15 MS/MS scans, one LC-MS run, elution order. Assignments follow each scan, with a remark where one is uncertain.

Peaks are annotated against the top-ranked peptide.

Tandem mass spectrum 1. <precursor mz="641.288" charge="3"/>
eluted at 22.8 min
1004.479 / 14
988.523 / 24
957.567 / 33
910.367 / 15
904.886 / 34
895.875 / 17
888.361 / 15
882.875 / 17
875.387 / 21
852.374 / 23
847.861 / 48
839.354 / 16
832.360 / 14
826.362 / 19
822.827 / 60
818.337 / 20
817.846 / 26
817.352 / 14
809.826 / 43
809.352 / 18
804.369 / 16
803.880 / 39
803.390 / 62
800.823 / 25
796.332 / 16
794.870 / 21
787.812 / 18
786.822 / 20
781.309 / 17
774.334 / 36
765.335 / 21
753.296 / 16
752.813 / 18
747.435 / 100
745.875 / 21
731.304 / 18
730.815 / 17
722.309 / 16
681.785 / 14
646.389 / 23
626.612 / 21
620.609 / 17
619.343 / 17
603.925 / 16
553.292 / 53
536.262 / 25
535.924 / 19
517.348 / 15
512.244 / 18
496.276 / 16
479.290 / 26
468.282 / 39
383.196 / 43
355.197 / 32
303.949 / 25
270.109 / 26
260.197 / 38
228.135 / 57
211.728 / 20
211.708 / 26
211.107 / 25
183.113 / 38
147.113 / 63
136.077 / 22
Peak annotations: [(136.077, "imm Y"), (147.113, "y1"), (211.107, "b2-NH3"), (228.135, "b2"), (260.197, "y2"), (722.309, "y12-NH3++"), (730.815, "y12++"), (774.334, "y13++"), (781.309, "b13++"), (822.827, "b14-H2O++"), (839.354, "y14-NH3++"), (847.861, "y14++"), (895.875, "y15-H2O++"), (904.886, "y15++")]
Possible sequences:
#1 LNFSHGTHEYHAETIK plus a calcium ion in place of two protons (+37.947 Da), site not determined 40%
#2 anything else 60%

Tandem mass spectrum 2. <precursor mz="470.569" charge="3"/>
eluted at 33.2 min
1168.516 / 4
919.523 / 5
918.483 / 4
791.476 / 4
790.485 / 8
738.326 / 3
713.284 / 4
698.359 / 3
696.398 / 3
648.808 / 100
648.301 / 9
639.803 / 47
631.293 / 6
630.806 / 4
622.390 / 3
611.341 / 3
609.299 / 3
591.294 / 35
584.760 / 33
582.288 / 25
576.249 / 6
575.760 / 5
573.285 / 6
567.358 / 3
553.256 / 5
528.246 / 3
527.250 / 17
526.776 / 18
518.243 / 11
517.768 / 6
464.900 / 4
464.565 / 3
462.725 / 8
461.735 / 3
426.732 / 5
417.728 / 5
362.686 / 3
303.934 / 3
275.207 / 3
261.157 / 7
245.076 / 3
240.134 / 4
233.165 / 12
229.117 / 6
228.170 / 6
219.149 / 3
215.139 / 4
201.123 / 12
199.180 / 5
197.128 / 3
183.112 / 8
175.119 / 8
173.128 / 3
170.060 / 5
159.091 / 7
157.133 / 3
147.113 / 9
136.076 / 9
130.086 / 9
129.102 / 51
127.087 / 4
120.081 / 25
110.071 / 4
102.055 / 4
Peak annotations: [(102.055, "imm E"), (129.102, "y1-H2O"), (130.086, "y1-NH3"), (147.113, "y1"), (201.123, "a2"), (229.117, "b2"), (245.076, "internal DE"), (261.157, "y3"), (464.565, "precursor-H2O+++"), (464.900, "precursor-NH3+++"), (517.768, "y10-H2O++"), (526.776, "y10++"), (582.288, "y11-H2O++"), (591.294, "y11++"), (639.803, "y12-H2O++"), (648.808, "y12++")]
Possible sequences:
#1 LDEAEQLALKGGK + a calcium ion in place of two protons (+37.947 Da) (site open) 20%
#2 LDEAEQIALKGGK with a calcium ion in place of two protons (+37.947 Da) (unlocalised) 20%
#3 anything else 60%

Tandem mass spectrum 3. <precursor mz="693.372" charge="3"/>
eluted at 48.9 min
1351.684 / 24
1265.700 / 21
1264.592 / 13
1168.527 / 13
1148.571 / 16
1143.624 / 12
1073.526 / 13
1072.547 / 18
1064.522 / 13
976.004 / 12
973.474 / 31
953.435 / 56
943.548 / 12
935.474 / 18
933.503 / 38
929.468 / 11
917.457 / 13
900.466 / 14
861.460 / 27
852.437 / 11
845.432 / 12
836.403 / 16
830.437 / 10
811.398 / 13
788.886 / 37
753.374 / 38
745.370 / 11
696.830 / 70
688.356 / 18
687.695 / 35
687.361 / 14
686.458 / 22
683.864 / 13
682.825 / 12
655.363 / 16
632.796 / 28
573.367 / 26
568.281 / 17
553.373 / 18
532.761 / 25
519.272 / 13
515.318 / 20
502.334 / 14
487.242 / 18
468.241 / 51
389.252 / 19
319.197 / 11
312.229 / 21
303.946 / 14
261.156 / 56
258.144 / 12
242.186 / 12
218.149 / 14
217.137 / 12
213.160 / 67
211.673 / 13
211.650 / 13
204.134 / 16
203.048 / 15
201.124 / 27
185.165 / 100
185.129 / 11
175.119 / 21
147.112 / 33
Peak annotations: [(147.112, "y1"), (185.129, "internal LA"), (201.124, "a2"), (204.134, "y2"), (242.186, "internal LK"), (261.156, "y3"), (389.252, "y4"), (468.241, "b7++"), (502.334, "y5"), (532.761, "b8++"), (568.281, "b9++"), (573.367, "y6"), (632.796, "b10++"), (686.458, "y7"), (687.361, "precursor-H2O+++"), (687.695, "precursor-NH3+++"), (696.830, "b11++"), (753.374, "b12++"), (788.886, "b13++"), (845.432, "b14++"), (861.460, "y15++"), (900.466, "b15-H2O++"), (917.457, "b7-H2O"), (929.468, "b16-NH3++"), (935.474, "b7"), (943.548, "y9"), (1064.522, "b8"), (1143.624, "y11"), (1264.592, "b10")]
Possible sequences:
#1 DLQH[+57.0215]RLDEAEQLALKGGK 35%
#2 DLQH[+57.0215]RLDEAEQIALKGGK 35%
#3 anything else 30%

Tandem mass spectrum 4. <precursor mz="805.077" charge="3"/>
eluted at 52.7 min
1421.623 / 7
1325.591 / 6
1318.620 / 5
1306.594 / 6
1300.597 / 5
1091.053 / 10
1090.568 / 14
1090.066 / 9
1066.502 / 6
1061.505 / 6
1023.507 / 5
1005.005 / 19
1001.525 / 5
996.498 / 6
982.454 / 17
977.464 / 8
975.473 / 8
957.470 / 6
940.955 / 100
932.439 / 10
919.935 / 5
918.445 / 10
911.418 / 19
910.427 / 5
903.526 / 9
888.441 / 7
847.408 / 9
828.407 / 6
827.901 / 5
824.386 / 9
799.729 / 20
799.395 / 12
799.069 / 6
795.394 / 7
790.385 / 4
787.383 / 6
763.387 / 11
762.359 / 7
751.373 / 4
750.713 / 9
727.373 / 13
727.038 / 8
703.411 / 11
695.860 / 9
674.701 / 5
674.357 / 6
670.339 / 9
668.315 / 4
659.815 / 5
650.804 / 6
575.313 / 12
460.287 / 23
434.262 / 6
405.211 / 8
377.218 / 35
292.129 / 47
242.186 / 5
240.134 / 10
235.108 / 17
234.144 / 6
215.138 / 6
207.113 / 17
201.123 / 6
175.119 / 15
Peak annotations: [(175.119, "y1"), (201.123, "internal SL"), (207.113, "a2"), (215.138, "internal TI"), (235.108, "b2"), (242.186, "internal LK"), (292.129, "b3"), (377.218, "a4"), (405.211, "b4"), (460.287, "y4"), (575.313, "y5"), (695.860, "y12++"), (703.411, "y6"), (727.038, "y19+++"), (727.373, "y19+++ isotope"), (750.713, "y20+++"), (799.069, "precursor-H2O+++"), (799.395, "precursor-NH3+++"), (799.729, "precursor-NH3+++ isotope"), (827.901, "y14++"), (828.407, "y14++ isotope"), (903.526, "y8"), (910.427, "b8"), (932.439, "y16-NH3++"), (940.955, "y16++"), (977.464, "b17++"), (996.498, "y17-NH3++"), (1005.005, "y17++"), (1023.507, "b9"), (1090.066, "y19++"), (1090.568, "y19++ isotope")]
Possible sequences:
#1 YAGLKPEELPTC[+57.0215]ESLKDTIAR, carrying a sodium ion in place of a proton (+21.982 Da) at an undetermined site 90%

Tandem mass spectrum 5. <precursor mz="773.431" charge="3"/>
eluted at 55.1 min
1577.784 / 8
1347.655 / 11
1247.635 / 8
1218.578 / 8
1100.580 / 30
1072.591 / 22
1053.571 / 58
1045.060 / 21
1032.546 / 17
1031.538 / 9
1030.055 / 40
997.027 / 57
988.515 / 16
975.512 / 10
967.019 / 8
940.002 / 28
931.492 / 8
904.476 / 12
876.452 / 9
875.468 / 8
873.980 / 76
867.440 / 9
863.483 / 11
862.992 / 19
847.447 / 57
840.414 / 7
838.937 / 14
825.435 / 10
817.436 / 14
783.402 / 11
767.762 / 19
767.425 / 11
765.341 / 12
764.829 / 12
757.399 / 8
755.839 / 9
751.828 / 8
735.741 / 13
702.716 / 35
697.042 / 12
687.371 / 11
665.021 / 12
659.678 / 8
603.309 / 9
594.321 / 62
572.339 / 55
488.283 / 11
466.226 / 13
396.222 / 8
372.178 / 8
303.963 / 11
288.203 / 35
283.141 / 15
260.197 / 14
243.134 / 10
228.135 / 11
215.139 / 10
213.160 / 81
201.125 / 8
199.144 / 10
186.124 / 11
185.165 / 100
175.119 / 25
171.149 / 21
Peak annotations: none
Possible sequences: none found

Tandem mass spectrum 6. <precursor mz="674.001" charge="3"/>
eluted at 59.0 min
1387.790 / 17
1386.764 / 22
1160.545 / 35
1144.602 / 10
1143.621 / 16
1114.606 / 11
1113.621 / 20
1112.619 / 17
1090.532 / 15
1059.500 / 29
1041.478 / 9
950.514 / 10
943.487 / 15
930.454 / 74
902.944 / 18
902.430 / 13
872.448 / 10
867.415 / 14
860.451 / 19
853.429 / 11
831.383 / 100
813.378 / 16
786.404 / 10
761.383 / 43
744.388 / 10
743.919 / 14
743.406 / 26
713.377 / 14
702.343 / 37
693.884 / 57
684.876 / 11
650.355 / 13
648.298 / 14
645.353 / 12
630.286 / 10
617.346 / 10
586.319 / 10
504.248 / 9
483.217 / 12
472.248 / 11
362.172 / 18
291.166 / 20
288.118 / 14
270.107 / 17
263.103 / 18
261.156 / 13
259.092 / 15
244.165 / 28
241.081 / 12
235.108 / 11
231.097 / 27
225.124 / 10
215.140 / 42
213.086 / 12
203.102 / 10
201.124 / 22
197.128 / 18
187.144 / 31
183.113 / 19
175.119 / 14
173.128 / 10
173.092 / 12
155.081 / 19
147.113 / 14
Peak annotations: [(147.113, "y1"), (291.166, "y3"), (472.248, "b9-H2O++"), (483.217, "b5-H2O"), (630.286, "b6-H2O"), (648.298, "b6"), (702.343, "y8"), (761.383, "b7"), (813.378, "y9-H2O"), (831.383, "y9"), (860.451, "b8"), (930.454, "y10"), (943.487, "b9-H2O"), (1041.478, "y11-H2O"), (1059.500, "y11"), (1090.532, "b10"), (1160.545, "y12")]
Possible sequences:
#1 EKGADFLVTEVEN[-17.0265]GGSLGSK 70%
#2 anything else 30%

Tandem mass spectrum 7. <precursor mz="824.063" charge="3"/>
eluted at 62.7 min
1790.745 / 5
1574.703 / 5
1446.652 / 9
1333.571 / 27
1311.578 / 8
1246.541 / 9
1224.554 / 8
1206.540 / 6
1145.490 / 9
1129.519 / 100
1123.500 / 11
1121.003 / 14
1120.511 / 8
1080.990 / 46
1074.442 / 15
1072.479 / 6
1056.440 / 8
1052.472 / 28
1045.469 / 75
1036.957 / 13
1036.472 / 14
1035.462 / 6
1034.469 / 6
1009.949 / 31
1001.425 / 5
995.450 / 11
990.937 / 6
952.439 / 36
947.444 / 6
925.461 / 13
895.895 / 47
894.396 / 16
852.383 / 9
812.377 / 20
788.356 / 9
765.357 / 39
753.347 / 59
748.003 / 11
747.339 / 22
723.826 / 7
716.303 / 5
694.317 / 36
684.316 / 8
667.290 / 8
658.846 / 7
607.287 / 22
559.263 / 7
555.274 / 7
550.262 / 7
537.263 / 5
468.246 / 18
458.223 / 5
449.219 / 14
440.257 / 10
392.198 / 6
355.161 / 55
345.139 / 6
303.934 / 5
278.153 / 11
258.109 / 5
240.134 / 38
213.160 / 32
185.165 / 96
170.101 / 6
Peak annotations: none
Possible sequences: no reliable match

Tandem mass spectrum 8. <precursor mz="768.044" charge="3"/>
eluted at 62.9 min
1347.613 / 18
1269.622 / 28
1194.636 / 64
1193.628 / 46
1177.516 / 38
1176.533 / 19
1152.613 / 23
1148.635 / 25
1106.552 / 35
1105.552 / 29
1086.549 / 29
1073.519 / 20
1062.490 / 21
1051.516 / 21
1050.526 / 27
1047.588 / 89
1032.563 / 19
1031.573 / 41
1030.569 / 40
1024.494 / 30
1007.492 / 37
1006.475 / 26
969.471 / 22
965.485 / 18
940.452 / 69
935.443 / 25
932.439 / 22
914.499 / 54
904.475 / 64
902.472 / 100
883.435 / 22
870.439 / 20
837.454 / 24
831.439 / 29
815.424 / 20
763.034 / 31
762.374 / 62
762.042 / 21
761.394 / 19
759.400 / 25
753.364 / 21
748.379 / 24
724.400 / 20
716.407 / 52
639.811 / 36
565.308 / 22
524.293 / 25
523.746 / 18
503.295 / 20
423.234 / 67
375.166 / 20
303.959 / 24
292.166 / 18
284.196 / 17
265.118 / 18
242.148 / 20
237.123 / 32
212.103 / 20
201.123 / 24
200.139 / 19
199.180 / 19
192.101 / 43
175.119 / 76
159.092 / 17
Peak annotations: [(175.119, "y1"), (423.234, "y3"), (524.293, "b5-H2O"), (639.811, "b12++"), (762.042, "precursor-H2O+++"), (762.374, "precursor-NH3+++"), (815.424, "b7"), (914.499, "b8"), (940.452, "b19++"), (1006.475, "y10-H2O"), (1007.492, "y10-NH3"), (1024.494, "y10"), (1073.519, "y21++")]
Possible sequences:
#1 RGITNLC[+57.0215]VIGGDGSLTGADTFR with a sodium ion in place of a proton (+21.982 Da); the site is not settled 40%
#2 anything else 60%

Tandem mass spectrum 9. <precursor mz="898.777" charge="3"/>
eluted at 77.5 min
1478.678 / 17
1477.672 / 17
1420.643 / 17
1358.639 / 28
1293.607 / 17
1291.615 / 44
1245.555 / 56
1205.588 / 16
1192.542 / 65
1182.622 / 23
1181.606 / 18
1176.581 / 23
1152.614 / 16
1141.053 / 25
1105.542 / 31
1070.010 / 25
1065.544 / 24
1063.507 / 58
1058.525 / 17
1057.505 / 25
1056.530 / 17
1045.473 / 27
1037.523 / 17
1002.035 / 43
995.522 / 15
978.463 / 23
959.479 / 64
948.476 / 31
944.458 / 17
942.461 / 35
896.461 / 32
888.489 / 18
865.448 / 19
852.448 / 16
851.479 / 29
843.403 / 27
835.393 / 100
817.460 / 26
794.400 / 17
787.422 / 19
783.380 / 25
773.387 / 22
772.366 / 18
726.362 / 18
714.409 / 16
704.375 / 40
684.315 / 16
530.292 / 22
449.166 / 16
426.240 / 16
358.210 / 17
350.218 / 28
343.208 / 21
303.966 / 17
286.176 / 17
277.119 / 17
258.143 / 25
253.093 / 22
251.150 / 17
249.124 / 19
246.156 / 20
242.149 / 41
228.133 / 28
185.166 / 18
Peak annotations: [(286.176, "b3"), (772.366, "y6"), (843.403, "y7"), (942.461, "y8"), (1057.505, "y9"), (1070.010, "y19++"), (1105.542, "b22++"), (1141.053, "y21++"), (1245.555, "y11"), (1358.639, "y12")]
Possible sequences:
#1 TAIQAAGYPDKVVIGMDVAASEFYR with a sodium ion in place of a proton (+21.982 Da); the site is not settled 40%
#2 anything else 60%

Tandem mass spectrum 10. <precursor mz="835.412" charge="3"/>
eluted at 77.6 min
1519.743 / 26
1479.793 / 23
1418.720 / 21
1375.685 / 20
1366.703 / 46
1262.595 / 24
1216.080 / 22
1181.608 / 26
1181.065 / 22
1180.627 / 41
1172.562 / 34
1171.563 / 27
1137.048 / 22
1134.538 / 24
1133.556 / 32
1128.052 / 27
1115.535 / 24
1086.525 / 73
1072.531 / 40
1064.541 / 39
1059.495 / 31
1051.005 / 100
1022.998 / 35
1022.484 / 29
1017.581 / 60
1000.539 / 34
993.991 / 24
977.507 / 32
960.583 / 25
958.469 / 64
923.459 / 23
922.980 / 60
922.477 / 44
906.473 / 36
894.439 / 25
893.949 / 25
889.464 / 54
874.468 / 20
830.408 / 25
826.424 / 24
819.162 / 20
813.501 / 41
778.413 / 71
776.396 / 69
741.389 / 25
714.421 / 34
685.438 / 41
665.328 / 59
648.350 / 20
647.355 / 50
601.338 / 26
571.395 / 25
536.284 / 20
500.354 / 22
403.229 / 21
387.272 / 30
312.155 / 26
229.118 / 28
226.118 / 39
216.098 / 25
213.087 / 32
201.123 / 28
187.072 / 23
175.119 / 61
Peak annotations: [(175.119, "y1"), (216.098, "b2"), (387.272, "y3"), (500.354, "y4"), (571.395, "y5"), (685.438, "y6"), (813.501, "y7"), (1000.539, "y9-NH3"), (1017.581, "y9"), (1064.541, "y18++"), (1115.535, "b19++"), (1180.627, "y10"), (1366.703, "y12"), (1479.793, "y13")]
Possible sequences:
#1 TNC[+57.0215]DLYEKLGEYGFQNAILVR isolated at M+1 85%
#2 anything else 15%
Molecular formula: C111H171N29O35S

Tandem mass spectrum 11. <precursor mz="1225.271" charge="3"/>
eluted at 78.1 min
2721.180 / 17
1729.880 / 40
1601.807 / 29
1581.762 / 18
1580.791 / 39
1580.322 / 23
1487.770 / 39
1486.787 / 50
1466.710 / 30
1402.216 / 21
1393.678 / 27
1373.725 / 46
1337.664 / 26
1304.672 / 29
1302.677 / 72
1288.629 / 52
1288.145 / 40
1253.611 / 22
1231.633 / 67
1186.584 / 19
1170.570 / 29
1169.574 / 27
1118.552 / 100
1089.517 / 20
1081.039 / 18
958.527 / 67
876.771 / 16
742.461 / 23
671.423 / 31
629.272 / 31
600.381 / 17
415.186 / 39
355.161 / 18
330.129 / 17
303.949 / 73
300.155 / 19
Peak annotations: [(300.155, "b3"), (330.129, "internal DDV"), (415.186, "b4"), (600.381, "y5"), (629.272, "b6"), (671.423, "y6"), (742.461, "y7"), (958.527, "y9"), (1118.552, "y10"), (1169.574, "b11"), (1170.570, "b11 isotope"), (1186.584, "y23-H2O++"), (1231.633, "y11"), (1288.145, "y25++"), (1302.677, "y12"), (1337.664, "y26++"), (1373.725, "y13"), (1486.787, "y14"), (1601.807, "y15"), (1729.880, "y17")]
Possible sequences:
#1 LADDVDLEQVANETHGHVGADLAALC[+57.0215]SEAALQAIR isolated at M+1 55%
#2 LADDVDLEQ[+0.9840]VANETHGHVGADLAALC[+57.0215]SEAALQAIR 10%
#3 LADDVDLEQVAN[+0.9840]ETHGHVGADLAALC[+57.0215]SEAALQAIR 5%
#4 anything else 30%

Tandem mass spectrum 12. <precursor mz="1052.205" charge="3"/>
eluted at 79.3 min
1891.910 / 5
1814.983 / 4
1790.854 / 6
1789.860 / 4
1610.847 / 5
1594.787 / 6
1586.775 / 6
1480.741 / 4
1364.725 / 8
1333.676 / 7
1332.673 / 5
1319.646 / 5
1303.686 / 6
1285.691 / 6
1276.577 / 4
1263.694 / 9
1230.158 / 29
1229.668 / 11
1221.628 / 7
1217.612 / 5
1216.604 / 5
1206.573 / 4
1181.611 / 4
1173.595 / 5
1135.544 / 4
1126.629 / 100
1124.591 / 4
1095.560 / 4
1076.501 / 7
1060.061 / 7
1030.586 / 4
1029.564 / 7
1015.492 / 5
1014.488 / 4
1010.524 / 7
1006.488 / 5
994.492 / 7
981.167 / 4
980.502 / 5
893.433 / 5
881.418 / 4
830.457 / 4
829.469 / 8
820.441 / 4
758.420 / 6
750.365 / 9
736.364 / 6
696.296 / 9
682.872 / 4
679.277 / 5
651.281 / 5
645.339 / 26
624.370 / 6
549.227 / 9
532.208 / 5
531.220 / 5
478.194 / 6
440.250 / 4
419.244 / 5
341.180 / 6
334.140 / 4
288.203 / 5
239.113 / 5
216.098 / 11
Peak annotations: [(216.098, "b2"), (239.113, "internal TH"), (334.140, "internal FDA"), (341.180, "internal PDK"), (419.244, "y3"), (440.250, "internal PDKV"), (478.194, "b4"), (531.220, "b5-H2O"), (532.208, "b5-NH3"), (549.227, "b5"), (624.370, "internal PDKVAI"), (645.339, "y5"), (679.277, "b6-NH3"), (682.872, "y12++"), (696.296, "b6"), (758.420, "y6"), (829.469, "y7"), (980.502, "y26+++"), (1006.488, "b18-NH3++"), (1010.524, "y18++"), (1029.564, "y9"), (1060.061, "y19++"), (1126.629, "y10"), (1135.544, "b10"), (1181.611, "y21++"), (1206.573, "b11"), (1221.628, "y22-NH3++"), (1230.158, "y22++"), (1263.694, "y11"), (1303.686, "y23++"), (1319.646, "b12"), (1364.725, "y12"), (1594.787, "y14"), (1790.854, "b16"), (1891.910, "b17")]
Possible sequences:
#1 TNFDAFPDKVAIQLN[+0.9840]DTHPSLAIPELMR 85%
#2 anything else 15%
Molecular formula: C141H220N36O44S

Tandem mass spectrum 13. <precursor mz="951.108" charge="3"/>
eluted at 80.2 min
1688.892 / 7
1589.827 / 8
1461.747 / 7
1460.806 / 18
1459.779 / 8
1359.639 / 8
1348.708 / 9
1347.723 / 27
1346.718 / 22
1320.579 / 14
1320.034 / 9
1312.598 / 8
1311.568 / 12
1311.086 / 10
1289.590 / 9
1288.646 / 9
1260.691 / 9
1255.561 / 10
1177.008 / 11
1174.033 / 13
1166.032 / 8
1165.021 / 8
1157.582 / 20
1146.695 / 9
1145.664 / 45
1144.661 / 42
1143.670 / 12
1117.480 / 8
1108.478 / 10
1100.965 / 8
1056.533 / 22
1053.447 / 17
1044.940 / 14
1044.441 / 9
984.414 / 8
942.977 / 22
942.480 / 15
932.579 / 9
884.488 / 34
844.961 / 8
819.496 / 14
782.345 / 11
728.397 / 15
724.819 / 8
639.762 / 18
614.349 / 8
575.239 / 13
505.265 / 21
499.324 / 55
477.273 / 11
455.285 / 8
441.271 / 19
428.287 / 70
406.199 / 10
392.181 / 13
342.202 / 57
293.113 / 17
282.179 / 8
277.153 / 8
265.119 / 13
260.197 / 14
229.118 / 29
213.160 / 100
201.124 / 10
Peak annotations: [(201.124, "internal VE-CO"), (213.160, "b2"), (229.118, "internal VE"), (260.197, "y2"), (265.119, "internal EY-CO"), (277.153, "internal YL"), (282.179, "internal PAL"), (293.113, "internal EY"), (342.202, "b3"), (392.181, "internal VEY"), (406.199, "internal EYL"), (428.287, "y4"), (477.273, "a4"), (499.324, "y5"), (505.265, "b4"), (614.349, "y6"), (728.397, "y7"), (884.488, "y9"), (1044.441, "y20-H2O++"), (1044.940, "y20-NH3++"), (1053.447, "y20++"), (1056.533, "y11"), (1108.478, "y21-H2O++"), (1117.480, "y21++"), (1157.582, "y12"), (1165.021, "y22-H2O++"), (1174.033, "y22++"), (1255.561, "y23++"), (1311.086, "y24-H2O++"), (1311.568, "y24-NH3++"), (1359.639, "y14")]
Possible sequences:
#1 IVEYLQSYDEITAMTGDGVNDAPALK plus a potassium ion in place of a proton (+37.956 Da), site not determined 90%

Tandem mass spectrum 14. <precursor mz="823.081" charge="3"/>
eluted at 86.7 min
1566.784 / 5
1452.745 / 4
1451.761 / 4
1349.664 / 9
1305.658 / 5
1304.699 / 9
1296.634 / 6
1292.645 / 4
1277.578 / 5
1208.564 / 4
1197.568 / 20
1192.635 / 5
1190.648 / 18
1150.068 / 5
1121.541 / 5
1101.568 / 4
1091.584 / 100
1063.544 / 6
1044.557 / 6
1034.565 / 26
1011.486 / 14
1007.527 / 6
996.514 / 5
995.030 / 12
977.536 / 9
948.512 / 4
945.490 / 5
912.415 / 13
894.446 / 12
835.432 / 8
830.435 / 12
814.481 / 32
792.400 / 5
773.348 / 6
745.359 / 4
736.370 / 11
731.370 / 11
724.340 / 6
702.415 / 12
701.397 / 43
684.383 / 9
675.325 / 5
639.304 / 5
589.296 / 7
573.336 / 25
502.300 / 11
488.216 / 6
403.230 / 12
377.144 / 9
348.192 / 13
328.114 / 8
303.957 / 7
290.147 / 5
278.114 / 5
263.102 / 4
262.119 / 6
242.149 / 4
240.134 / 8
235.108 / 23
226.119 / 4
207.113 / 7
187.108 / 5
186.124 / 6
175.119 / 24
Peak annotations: [(175.119, "y1"), (235.108, "internal DF-CO"), (242.149, "internal IQ"), (262.119, "internal FN"), (263.102, "internal DF"), (278.114, "internal GGY"), (290.147, "y2"), (328.114, "internal PN[+0.9840]D"), (377.144, "internal DFN"), (403.230, "y3"), (502.300, "y4"), (573.336, "y5"), (639.304, "b11++"), (701.397, "y6"), (773.348, "b7"), (814.481, "y7"), (977.536, "y8"), (1034.565, "y9"), (1091.584, "y10"), (1150.068, "y20++"), (1190.648, "y11"), (1277.578, "b11"), (1304.699, "y12"), (1451.761, "y13"), (1566.784, "y14")]
Possible sequences:
#1 APN[+0.9840]DFNLKDFNVGGYIQAVLDR 55%
#2 APNDFN[+0.9840]LKDFNVGGYIQAVLDR 40%

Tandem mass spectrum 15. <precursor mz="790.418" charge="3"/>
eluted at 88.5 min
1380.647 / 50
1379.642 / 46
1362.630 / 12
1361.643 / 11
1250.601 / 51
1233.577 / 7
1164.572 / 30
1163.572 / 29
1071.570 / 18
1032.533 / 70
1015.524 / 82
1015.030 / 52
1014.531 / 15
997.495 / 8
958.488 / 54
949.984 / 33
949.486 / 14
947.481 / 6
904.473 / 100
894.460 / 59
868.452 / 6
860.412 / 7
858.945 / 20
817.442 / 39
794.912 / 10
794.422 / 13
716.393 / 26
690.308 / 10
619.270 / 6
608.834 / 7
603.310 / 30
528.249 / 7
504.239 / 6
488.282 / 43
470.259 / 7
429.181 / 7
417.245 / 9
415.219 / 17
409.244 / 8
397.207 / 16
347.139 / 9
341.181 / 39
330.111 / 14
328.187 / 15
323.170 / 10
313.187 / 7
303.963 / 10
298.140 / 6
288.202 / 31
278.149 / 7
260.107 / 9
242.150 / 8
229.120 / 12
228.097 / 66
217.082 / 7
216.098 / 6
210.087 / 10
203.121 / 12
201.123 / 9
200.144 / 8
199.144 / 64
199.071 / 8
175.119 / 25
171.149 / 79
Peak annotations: [(175.119, "y1"), (210.087, "b2-H2O"), (228.097, "b2"), (313.187, "a3"), (323.170, "b3-H2O"), (341.181, "b3"), (415.219, "internal ATLE"), (608.834, "y10++"), (794.422, "y13++"), (858.945, "y14++"), (894.460, "y15++"), (947.481, "y8"), (949.486, "y16-H2O++"), (949.984, "y16-NH3++"), (958.488, "y16++"), (1015.030, "y17++"), (1015.524, "y17++ isotope"), (1071.570, "y18++")]
Possible sequences:
#1 [+42.0106]-ANLLQAEIEELRATLEQTER 30%
#2 anything else 70%

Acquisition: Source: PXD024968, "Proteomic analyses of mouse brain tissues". Taxon: Mus musculus. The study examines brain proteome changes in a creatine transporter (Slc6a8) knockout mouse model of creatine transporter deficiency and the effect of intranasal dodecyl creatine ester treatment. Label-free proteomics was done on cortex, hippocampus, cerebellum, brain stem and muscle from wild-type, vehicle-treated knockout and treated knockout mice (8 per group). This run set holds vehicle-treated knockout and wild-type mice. The proteins had been digested by trypsin. Acquired on Q Exactive HF with HCD.